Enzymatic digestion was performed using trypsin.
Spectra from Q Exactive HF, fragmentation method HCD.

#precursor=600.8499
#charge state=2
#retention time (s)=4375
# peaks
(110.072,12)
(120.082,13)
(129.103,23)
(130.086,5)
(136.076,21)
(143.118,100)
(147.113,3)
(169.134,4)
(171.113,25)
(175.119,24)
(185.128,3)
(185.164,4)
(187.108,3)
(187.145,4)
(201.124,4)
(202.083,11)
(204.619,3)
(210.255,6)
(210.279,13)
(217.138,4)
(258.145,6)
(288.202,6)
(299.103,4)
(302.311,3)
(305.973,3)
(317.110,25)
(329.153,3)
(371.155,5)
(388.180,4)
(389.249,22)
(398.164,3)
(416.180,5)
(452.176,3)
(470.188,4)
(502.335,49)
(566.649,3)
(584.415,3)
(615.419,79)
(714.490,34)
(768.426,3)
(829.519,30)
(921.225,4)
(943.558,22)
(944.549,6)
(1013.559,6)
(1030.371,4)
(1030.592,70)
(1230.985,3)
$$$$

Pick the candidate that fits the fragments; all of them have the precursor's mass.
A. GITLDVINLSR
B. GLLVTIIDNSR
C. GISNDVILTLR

C

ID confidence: very strong, 99%
Interpreted peaks: 143.118 a2+; 171.113 b2+; 175.119 y1+; 201.124 IS internal; 202.083 SN internal; 258.145 b3+; 288.202 y2+; 317.110 SND internal; 389.249 y3+; 416.180 SNDV internal; 470.188 b5-NH3+; 502.335 y4+; 615.419 y5+; 714.490 y6+; 829.519 y7+; 943.558 y8+; 1013.559 y9-NH3+; 1030.592 y9+